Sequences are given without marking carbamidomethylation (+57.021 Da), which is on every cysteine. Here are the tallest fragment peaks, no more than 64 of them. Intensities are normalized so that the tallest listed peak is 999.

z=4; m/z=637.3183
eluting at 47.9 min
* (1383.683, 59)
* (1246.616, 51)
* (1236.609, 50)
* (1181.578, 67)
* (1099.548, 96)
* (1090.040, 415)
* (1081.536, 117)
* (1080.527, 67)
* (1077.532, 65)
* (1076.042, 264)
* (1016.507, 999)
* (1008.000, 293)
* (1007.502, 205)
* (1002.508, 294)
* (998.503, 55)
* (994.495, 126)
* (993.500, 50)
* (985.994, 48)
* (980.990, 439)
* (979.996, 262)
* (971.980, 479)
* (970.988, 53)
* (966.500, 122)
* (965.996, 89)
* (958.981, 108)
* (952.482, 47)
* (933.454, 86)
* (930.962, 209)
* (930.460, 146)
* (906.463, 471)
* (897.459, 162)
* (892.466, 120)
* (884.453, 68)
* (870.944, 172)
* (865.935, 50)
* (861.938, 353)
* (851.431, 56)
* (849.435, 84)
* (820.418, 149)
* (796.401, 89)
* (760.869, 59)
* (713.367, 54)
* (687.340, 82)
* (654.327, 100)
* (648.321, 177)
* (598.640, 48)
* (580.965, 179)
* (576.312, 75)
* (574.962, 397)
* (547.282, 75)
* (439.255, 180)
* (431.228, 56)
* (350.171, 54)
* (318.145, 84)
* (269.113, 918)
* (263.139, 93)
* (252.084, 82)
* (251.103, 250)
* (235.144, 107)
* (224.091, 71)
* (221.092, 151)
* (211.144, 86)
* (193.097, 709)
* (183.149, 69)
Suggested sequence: GYPLLDHHFTPRPGAAETAFVYS
How sure: 99%
Mods: none
Calculated monoisotopic mass: 2545.2390 Da
Error: +2.0 ppm
Intensity explained: 60%
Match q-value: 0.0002
Protein: Soluble lytic murein transglycosylase SdpA (sdpA, A0A0H3C7P1)
Protein positions: 512-534
Precursor neutral mass: 2545.244 Da
Ion assignments: [(183.149, "int PL-CO"), (193.097, "a(2)"), (211.144, "int PL"), (221.092, "b(2)"), (235.144, "int VY-CO"), (251.103, "y(2)-H2O"), (263.139, "int VY"), (269.113, "y(2)"), (318.145, "b(3)"), (350.171, "y(3)-H2O"), (431.228, "b(4)"), (439.255, "int PLLD"), (576.312, "int PLLDH"), (654.327, "b(18) 3+"), (687.340, "y(6)"), (796.401, "b(7)"), (865.935, "b(16) 2+"), (930.460, "b(17) 2+"), (930.962, "b(17) 2+ 13C"), (933.454, "b(8)"), (971.980, "b(18)-H2O 2+"), (980.990, "b(18) 2+"), (1007.502, "b(19)-H2O 2+"), (1008.000, "b(19)-NH3 2+"), (1016.507, "b(19) 2+"), (1080.527, "b(9)"), (1081.536, "b(20)-NH3 2+"), (1090.040, "b(20) 2+"), (1181.578, "b(10)"), (1236.609, "y(22)-NH3 2+")]

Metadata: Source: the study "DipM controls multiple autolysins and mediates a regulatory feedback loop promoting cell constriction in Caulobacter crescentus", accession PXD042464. This sample is of Caulobacter vibrioides origin. Conditions of this sample: strain: NA1000 derivative; material: cells; extract: anti-FLAG co-immunoprecipitation after formaldehyde crosslinking. Proteolysis was carried out with trypsin. Fragmentation: HCD; instrument: Q Exactive Plus.